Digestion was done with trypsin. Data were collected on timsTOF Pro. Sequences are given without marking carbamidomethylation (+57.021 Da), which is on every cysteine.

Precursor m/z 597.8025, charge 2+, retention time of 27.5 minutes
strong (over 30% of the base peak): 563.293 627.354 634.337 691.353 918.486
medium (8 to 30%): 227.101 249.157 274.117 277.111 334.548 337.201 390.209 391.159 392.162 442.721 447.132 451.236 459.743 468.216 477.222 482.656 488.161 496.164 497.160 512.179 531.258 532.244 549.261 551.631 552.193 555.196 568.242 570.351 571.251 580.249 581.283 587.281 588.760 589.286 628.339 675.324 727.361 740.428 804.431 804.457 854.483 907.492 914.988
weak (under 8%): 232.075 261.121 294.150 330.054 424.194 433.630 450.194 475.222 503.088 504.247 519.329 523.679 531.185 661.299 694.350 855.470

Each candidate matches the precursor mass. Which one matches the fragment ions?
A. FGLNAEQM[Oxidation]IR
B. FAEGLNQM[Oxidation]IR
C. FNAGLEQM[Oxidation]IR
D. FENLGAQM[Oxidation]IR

Result: D, FENLGAQM[Oxidation]IR. Matches (b and y ions) = 1 for A, 1 for B, 1 for C and 8 for D.

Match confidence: firm, 99%
Peaks accounted for:
391.16: b3+
451.24: y8-NH3++
459.74: y8++
504.25: b4+
563.29: y4+
589.29: parent-NH3++
627.35: y6-CH4SO+
634.34: y5+
691.35: y6+
804.43: y7+
854.48: y8-CH4SO+
918.49: y8+